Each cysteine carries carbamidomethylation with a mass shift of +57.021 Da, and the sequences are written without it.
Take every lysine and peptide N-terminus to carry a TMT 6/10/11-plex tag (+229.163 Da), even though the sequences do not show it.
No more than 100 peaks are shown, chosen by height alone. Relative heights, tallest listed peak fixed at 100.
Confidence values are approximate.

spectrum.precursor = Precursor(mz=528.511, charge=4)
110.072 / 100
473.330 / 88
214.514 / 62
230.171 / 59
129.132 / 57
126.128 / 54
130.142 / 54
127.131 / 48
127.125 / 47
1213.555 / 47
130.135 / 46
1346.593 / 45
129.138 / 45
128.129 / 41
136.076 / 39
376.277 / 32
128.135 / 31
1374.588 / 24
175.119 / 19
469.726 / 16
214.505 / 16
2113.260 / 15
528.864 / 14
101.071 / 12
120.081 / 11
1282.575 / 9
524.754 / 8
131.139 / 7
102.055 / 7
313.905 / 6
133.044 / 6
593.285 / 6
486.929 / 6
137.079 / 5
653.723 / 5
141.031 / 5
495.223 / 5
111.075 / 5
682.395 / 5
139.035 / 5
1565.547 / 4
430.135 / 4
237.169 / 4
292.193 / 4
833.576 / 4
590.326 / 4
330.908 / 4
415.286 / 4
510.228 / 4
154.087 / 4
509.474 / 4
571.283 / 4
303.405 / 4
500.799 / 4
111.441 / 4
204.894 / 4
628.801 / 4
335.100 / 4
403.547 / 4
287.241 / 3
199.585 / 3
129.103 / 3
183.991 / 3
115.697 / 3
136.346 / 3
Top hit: CDRFEFECHQPK
ID confidence: 90%
Mods: only the fixed ones
Molecular formula: C86[13C]8H141N23[15N]2O26S2
Share of listed intensity explained: 67%
Bond coverage: 3 of 11
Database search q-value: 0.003
From protein: Sortilin-related receptor (SORL1, Q92673)
Residues: 1471-1482
Organism: Homo sapiens
Neutral mass: 2110.015 Da
Annotated peaks: 101.071 (Q immonium), 102.055 (E immonium), 110.072 (H immonium), 111.075 (H immonium isotope), 120.081 (F immonium), 126.128 (reporter ion), 127.125 (reporter ion), 127.131 (reporter ion), 128.129 (reporter ion), 128.135 (reporter ion), 129.132 (reporter ion), 129.138 (reporter ion), 130.135 (reporter ion), 130.142 (reporter ion), 131.139 (reporter ion), 133.044 (C(cam) immonium), 230.171 (whole tag), 237.169 (y2(2+)), 376.277 (y1), 473.330 (y2), 1213.555 (b7)

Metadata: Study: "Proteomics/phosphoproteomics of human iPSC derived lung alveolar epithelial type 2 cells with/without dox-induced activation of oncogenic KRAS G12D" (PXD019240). This sample is of Homo sapiens origin. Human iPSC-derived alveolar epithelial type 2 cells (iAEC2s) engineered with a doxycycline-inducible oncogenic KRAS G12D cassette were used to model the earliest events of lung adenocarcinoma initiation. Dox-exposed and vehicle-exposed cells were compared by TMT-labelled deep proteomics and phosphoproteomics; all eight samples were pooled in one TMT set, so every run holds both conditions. Experimental condition: strain: iPSC line with NKX2-1 GFP and SFTPC tdTomato reporters; material: iPSC-derived alveolar epithelial type 2 cells; genotype: doxycycline-inducible KRAS G12D in AAVS1; extract: whole proteome; tmt mix: doxycycline vs vehicle. Proteins were proteolysed with trypsin. Acquisition was done on Q Exactive HF-X. Fragment m/z values are singly charged equivalents where a charge could be assigned, and as recorded otherwise.